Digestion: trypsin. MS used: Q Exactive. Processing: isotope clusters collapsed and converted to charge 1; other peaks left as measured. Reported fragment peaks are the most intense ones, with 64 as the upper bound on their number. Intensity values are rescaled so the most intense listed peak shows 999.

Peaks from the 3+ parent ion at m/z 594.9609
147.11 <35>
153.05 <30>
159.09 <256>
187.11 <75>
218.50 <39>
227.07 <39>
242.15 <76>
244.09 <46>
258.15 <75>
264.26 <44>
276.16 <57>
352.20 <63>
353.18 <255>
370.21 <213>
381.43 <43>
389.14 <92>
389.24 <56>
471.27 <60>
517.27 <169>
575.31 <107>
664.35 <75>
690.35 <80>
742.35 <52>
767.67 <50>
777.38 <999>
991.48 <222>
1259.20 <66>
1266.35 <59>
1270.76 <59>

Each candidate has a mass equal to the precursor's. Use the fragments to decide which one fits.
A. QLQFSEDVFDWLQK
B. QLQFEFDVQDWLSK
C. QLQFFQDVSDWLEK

Answer: C
Totals of matched b and y ions: 4 for A, 4 for B and 11 for C.

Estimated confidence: 99%
Assignments: 147.11 y1+, 159.09 imm W, 187.11 VS internal, 242.15 b2+, 244.09 QD internal, 258.15 y2-H2O+, 276.16 y2+, 352.20 b3-H2O+, 353.18 b3-NH3+, 370.21 b3+, 389.14 SDW internal, 389.24 y3+, 517.27 b4+, 575.31 y4+, 664.35 b5+, 690.35 y5+, 777.38 y6+, 991.48 y8+